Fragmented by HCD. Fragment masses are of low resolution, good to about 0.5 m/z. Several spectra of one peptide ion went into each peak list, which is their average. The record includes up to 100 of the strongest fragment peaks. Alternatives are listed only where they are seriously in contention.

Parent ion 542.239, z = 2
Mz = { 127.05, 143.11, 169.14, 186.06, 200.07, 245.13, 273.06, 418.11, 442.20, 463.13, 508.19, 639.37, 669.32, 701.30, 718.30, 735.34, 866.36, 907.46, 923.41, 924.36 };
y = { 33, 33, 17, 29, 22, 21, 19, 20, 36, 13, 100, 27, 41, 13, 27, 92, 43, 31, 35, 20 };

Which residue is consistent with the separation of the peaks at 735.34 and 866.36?
A gap of 131.02 fits methionine (M), residue mass 131.04.

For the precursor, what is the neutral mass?
By the relation M = (m/z − 1.00728) × 2, M is 1082.463 Da.

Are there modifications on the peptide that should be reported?
Yes (carbamidomethylation on C1).

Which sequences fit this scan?
#1 C(+57.02)GMNLAFDR (prob. 99%)

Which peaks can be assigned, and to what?
y4	508.19
y6	735.34
y7	866.36
y8	923.41
b4	463.13
y2-NH3	273.06
y6-NH3	718.30
b2-H2O	200.07
y8 13C	924.36

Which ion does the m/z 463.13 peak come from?
At m/z 463.13: b4, corresponding to the first 4 residues (CGMN), charge 1+.